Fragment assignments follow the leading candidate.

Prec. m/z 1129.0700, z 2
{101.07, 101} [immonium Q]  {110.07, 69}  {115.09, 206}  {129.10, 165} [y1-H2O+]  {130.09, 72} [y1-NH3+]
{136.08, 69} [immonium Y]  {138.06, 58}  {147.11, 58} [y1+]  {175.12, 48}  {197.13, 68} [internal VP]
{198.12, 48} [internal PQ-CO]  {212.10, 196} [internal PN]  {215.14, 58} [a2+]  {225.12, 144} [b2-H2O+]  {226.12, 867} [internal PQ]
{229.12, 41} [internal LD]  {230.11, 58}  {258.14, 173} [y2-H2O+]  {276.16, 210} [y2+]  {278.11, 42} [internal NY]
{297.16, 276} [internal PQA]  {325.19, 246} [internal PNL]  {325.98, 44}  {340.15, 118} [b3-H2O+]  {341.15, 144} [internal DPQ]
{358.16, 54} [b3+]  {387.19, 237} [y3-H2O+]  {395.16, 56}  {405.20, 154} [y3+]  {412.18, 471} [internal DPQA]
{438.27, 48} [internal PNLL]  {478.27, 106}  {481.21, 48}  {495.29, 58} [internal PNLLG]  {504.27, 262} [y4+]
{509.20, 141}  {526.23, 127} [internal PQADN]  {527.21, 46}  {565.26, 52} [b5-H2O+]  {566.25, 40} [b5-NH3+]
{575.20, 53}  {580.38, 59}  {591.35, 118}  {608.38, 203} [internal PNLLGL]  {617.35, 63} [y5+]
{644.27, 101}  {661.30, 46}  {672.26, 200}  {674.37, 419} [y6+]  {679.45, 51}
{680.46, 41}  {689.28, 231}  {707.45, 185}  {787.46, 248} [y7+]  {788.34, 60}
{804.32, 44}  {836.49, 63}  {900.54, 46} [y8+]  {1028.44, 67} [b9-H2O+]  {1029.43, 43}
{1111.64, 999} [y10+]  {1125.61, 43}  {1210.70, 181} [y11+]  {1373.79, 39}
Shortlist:
1. ELDPQADNYVPNLLGLVEEK picked at isotope +1, probability 0.60
2. ELDPQADN(deam)YVPNLLGLVEEK, probability 0.20
3. ELDPQ(deam)ADNYVPNLLGLVEEK, probability 0.10
Protein: Outer dynein arm-docking complex subunit 3 (ODAD3, A5D8V7); Taxon: Homo sapiens; Neutral mass: 2256.125 Da (M+1 peak)

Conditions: Organism of origin: Homo sapiens. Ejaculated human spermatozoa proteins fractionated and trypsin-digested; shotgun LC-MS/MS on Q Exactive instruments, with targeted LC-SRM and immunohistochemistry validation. The sample: material: ejaculated spermatozoa. The digesting enzyme was trypsin. MS2 fragmentation method: HCD.